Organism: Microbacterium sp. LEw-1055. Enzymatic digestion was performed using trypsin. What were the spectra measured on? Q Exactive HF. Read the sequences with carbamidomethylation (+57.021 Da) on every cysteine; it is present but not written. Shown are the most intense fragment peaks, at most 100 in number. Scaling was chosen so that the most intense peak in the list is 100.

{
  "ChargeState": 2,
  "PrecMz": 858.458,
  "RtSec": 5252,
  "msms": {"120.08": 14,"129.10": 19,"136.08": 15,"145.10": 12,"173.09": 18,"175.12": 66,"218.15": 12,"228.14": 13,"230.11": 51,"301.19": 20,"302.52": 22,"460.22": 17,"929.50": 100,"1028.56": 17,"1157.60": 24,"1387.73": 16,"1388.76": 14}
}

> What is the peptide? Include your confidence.
- TAGVMVEVPSSALLADR - very high

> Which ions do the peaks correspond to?
ion	m/z
a2	145.10
b2	173.09
y1	175.12
int. AGV	228.14
b3	230.11
b5	460.22
y9	929.50
y10	1028.56
y11	1157.60
y13	1387.73

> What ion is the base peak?
The signal at m/z 929.50 is annotated y9: the last 9 residues (PSSALLADR), charge 1+.

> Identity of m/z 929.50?
You are looking at y9 at m/z 929.50, which corresponds to the last 9 residues (PSSALLADR), charge 1+.

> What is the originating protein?
Phosphoenolpyruvate-protein phosphotransferase (MTE01_03030, A0A4Y3QIM5, Microbacterium testaceum), residues 411 to 427.